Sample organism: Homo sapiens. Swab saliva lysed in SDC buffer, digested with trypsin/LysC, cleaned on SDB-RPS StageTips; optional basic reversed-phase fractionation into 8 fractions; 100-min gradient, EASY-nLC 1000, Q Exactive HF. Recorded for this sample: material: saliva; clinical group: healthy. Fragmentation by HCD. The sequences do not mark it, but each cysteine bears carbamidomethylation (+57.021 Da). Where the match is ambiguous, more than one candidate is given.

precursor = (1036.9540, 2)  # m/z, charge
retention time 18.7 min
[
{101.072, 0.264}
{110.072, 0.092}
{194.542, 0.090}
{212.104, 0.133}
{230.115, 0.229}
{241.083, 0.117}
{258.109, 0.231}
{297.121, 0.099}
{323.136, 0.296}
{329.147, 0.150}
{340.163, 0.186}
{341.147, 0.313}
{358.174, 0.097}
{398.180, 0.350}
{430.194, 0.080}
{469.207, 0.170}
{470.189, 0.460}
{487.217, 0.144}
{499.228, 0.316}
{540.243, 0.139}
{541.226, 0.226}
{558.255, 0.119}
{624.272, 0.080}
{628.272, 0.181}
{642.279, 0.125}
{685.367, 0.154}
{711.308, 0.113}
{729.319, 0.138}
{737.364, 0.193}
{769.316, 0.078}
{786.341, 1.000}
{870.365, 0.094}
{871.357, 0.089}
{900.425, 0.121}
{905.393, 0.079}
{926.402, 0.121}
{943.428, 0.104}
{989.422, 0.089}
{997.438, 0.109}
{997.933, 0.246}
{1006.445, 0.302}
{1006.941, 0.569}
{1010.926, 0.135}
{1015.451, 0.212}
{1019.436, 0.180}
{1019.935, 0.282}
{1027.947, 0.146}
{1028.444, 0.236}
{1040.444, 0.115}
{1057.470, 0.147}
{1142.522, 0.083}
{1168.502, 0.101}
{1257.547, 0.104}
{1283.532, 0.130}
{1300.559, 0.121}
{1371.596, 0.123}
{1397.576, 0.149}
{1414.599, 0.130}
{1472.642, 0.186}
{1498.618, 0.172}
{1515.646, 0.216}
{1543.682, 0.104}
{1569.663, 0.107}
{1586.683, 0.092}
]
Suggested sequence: QTQEATNDQNR[+0.9840]GTETHGQG, firm
Modified residues: citrullination on R11 | Elemental formula: C79H125N29O37 | Calculated monoisotopic mass: 2071.8791 Da | Mass error: +6.9 ppm | Bonds covered: 13 of 18 | Protein: Cornulin (CRNN, Q9UBG3) | Position in protein: 256-274 | Protein's organism: Homo sapiens | Measured neutral mass: 2071.893 Da
Peak identities: 786.341 y8, 470.189 b4-NH3, 398.180 y4, 499.228 y5, 341.147 b3-NH3, 101.072 a1, 1028.444 precursor-NH3++, 258.109 QE internal, 230.115 b2, 541.226 b5-NH3, 1515.646 y14, 340.163 b3-H2O, 628.272 y6, 1498.618 y14-NH3, 469.207 b4-H2O, 329.147 QEA internal, 1397.576 y13-NH3, 1057.470 y10, 1027.947 precursor-H2O++, 487.217 b4, 540.243 b5-H2O, 729.319 y7, 212.104 b2-H2O, 1414.599 y13, 1283.532 y12-NH3, 642.279 b6-NH3, 926.402 y9-NH3, 1300.559 y12, 558.255 b5, 1040.444 y10-NH3, 711.308 y7-H2O, 1569.663 y15-NH3, 943.428 y9, 1168.502 y11-NH3, 358.174 b3, 870.365 b8-H2O, 1586.683 y15, 110.072 H immonium, 430.194 TQEA internal, 769.316 y8-NH3